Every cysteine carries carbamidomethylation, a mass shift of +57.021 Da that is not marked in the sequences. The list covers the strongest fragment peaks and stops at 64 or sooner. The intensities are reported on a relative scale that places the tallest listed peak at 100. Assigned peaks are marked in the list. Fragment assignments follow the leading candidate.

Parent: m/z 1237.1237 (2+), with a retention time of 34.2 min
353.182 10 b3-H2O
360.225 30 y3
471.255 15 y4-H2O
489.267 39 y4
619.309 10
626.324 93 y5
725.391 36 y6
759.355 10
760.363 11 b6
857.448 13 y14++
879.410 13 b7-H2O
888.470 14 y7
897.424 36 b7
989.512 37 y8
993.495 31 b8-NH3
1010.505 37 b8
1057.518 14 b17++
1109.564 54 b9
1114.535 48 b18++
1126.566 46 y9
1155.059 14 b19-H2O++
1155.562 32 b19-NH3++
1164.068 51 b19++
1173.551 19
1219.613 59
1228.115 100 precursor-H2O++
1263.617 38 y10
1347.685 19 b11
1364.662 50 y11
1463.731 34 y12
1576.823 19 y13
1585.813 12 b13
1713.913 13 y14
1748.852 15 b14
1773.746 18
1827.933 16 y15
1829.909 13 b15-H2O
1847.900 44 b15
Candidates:
1. ELQQFNHLVTHHTYVHENVK (confidence 99%)
PTMs: none
Backbone bonds with an ion: 15 of 19
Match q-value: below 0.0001
Residues whose order the peaks leave open: E1-F5

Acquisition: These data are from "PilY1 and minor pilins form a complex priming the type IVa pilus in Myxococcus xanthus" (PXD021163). The origin of the sample is Myxococcus xanthus DK 1622. The sample: strain: DK1622 derivative. The peptides result from digestion with trypsin. Which instrument? Q Exactive.